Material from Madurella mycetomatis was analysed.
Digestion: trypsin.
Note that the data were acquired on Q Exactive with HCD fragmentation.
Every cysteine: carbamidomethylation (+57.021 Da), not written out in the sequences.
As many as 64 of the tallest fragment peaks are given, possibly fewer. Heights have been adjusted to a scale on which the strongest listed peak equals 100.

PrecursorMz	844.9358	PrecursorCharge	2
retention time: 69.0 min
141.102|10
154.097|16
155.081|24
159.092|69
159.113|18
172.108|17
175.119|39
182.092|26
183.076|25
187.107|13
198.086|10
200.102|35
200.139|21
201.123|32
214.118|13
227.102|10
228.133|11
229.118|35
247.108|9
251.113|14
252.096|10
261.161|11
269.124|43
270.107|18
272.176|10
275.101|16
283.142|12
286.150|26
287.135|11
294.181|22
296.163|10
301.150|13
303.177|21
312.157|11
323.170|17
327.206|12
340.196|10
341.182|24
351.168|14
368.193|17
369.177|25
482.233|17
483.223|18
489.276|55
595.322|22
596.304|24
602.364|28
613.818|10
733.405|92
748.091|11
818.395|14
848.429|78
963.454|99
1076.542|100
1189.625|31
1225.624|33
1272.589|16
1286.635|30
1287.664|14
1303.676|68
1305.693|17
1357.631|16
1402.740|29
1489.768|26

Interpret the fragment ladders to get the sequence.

The precursor has m/z 844.9358 and charge 2+, which gives a neutral mass of 1687.857 Da.

y series (read from the C-terminus; start 19.018, water plus a proton):
y1 175.119: +156.101 = R
y2 303.177: +128.058 = Q
y? 489.276: +186.099 = a gap that could be W, or S + V
y? 602.364: +113.088 = L/I
y? 733.405: +131.041 = M
y? 848.429: +115.024 = D
y? 963.454: +115.025 = D
y? 1076.542: +113.088 = L/I
y? 1189.625: +113.083 = L/I
y? 1303.676: +114.051 = N
y? 1402.740: +99.064 = V
y? 1489.768: +87.028 = S
Delta mass, final y ion to intact peptide (MH+): 199.10 = a gap that could be A + Q

b series, read from the N-terminus, beginning at a proton (1.007):
b2 200.102: +199.095 = a gap that could be A + Q
b3 287.135: +87.033 = S

The steps fix (199.095 Da)SVNLLDDML(186.099 Da)QR, where a mass stands for residues that they leave open. Each L may be isoleucine.

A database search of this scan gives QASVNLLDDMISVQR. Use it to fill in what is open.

- QA: calculated 199.096, observed 199.095
- SV: calculated 186.100, observed 186.099
The peptide's calculated mass is 1687.856 Da.

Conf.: 99%
Peaks accounted for: y1 (175.119); y2 (303.177); y4 (489.276); y5 (602.364); y6 (733.405); y7 (848.429); y8 (963.454); y8^2 (482.233); y9 (1076.542); y10 (1189.625); y10^2 (595.322); y11 (1303.676); y12 (1402.740); y13 (1489.768); b2 (200.102); b3 (287.135); y2-NH3 (286.150); y11-NH3 (1286.635); b2-H2O (182.092); b2-NH3 (183.076); b3-H2O (269.124); b3-NH3 (270.107); b4-H2O (368.193); b4-NH3 (369.177); b5-NH3 (483.223); b6-NH3 (596.304); a2 (172.108); internal-SV-CO (159.113); internal-SV (187.107); internal-NL-CO (200.139); internal-IS (201.123); internal-VN (214.118); internal-NL (228.133); internal-LD (229.118); internal-SVN-H2O (283.142); internal-SVN (301.150)